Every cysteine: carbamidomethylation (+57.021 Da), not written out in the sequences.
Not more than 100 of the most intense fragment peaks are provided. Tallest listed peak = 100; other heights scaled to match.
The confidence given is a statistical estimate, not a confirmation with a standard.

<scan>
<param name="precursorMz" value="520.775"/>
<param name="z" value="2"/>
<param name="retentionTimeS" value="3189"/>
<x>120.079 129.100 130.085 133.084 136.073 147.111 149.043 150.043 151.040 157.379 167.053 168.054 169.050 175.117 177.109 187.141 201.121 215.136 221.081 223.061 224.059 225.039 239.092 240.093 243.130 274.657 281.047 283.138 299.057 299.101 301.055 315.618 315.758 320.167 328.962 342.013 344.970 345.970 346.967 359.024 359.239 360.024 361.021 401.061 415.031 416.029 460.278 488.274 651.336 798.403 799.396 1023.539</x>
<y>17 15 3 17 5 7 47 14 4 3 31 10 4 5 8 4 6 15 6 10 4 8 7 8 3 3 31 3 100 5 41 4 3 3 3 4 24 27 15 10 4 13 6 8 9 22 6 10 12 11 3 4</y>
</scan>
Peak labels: 175.117: y1 +R; 359.239: y3 +IA; 488.274: y4 +E; 651.336: y5 +Y; 798.403: y6 +F; 243.130: b2 +EI; 215.136: a2; 120.079: immonium F; 136.073: immonium Y
Candidate: EIFYEIAR (confidence 90%)
PTMs: none
Calculated monoisotopic mass: 1039.5338 Da
Intensity explained: 13%
Backbone bonds with an ion: 5 of 7
Neutral mass: 1039.535 Da
Order not fixed by the main ion series: E1-I2, I6-A7

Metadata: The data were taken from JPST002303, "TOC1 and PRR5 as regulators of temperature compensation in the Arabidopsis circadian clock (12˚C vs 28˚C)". Sample organism: Arabidopsis thaliana. Enzyme: trypsin. Measured on Orbitrap Exploris 480 (HCD).